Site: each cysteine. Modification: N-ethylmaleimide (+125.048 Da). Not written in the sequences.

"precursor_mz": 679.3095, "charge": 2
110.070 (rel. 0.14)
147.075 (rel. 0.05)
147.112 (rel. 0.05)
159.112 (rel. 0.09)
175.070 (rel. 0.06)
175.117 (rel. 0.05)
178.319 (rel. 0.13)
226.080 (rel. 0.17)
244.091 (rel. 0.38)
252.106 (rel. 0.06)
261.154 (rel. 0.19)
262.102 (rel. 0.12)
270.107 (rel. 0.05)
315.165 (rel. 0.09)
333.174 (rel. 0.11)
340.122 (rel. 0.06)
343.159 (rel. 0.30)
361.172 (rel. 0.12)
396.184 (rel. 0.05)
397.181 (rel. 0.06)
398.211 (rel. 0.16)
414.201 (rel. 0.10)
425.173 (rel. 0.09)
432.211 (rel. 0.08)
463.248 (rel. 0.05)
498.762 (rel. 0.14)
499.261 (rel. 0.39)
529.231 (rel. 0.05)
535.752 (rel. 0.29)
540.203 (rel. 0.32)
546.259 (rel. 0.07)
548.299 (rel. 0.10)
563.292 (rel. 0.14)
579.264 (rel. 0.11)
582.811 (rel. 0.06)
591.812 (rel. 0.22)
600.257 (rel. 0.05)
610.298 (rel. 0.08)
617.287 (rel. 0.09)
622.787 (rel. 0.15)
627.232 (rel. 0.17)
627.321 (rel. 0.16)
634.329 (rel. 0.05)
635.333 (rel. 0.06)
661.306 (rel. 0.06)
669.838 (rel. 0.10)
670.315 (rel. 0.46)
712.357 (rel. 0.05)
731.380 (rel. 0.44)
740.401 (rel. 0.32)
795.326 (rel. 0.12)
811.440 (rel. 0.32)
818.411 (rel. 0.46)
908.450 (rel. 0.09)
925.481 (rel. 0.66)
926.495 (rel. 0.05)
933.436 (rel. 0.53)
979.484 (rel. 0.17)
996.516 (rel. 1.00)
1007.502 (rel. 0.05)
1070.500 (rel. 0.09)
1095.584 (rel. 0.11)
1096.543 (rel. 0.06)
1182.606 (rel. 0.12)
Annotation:
175.117,y1 +R
563.292,y4 +PQY
634.329,y5 +A
731.380,y6 +P
818.411,y7 +S
933.436,y8 +D
1070.500,y9 +H
535.752,y9++
579.264,y10++ +S
622.787,y11++ +S
425.173,b4
540.203,b5 +D
627.232,b6 +S
795.326,b8 +PA
546.259,y4-NH3
270.107,b3-H2O
397.181,a4
340.122,internal-SHD
110.070,imm. H
Proposed peptide: (ac)-ASSHDSPAPQYR
Probability: 99%
Other possibilities: -
Chemical formula: C57H84N18O21
Theoretical neutral mass: 1356.6058 Da
Bond coverage: 9 of 11
Order not fixed by the main ion series: P9-Y11

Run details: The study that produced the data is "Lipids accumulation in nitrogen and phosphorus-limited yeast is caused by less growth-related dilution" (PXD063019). Species in the dataset: Yarrowia lipolytica and Rhodotorula toruloides. Recorded for this sample: strain: IFO0880; material: cells; method: label-free data-dependent acquisition, Orbitrap Fusion Lumos. The peptides come from proteins digested with trypsin. The fragmentation method was HCD.